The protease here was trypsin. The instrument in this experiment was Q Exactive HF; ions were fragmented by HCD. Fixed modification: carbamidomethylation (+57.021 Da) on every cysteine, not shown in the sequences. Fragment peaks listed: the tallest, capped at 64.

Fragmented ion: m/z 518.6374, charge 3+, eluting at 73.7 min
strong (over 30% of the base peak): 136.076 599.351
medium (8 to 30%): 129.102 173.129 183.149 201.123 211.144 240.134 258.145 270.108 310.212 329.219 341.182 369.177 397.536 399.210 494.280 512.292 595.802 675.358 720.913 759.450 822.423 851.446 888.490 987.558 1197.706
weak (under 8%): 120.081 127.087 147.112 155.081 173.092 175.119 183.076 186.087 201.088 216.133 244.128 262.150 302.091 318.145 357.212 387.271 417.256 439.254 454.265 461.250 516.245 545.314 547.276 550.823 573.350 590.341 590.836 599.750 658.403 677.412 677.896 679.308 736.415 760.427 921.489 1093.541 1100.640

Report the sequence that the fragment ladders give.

With m/z 518.6374 and charge 3+, the precursor has a neutral mass of 1552.890 Da.

Take water plus a proton (19.018) as the start and read the y series from the C-terminus:
y1 147.112: +128.094 = K
y3 417.256: +270.144 = a gap that fits N + R (order open)
y4 545.314: +128.058 = Q
y5 658.403: +113.089 = L/I
y6 759.450: +101.047 = T
y7 888.490: +129.040 = E
y8 987.558: +99.068 = V
y9 1100.640: +113.082 = L/I
Final y -> MH+: 453.26 = an unresolved gap

The b series goes from the N-terminus, and its starting value is a proton (1.007):
b2 201.123: +200.116 = a gap that fits L/I + S, or T + V (order open)
b3 258.145: +57.022 = G
b4 357.212: +99.067 = V
b5 454.265: +97.053 = P

So far the sequence reads [gap 200.116]GVPLVETLQ[gap 270.144]K, with masses in place of the unread parts. L is written for L/I.

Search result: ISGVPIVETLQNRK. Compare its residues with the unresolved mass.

Gap 200.116 -> IS (200.116)
Gap 270.144 -> NR (270.144)
Its calculated mass is 1552.894 Da, and the precursor gives 1552.890.

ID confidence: near certain, 99%
Annotation: 129.102 y1-H2O+ | 147.112 y1+ | 173.129 a2+ | 183.149 int(PI-CO) | 201.123 b2+ | 211.144 int(PI) | 240.134 b3-H2O+ | 244.128 int(SGV) | 258.145 b3+ | 310.212 int(VPI) | 329.219 a4+ | 341.182 int(SGVP) | 357.212 b4+ | 399.210 int(QNR) | 417.256 y3+ | 439.254 int(PIVE) | 454.265 b5+ | 494.280 y8++ | 512.292 int(LQNR) | 545.314 y4+ | 550.823 y9++ | 590.341 y10-H2O++ | 590.836 y10-NH3++ | 599.351 y10++ | 658.403 y5+ | 720.913 y13++ | 759.450 y6+ | 888.490 y7+ | 987.558 y8+ | 1100.640 y9+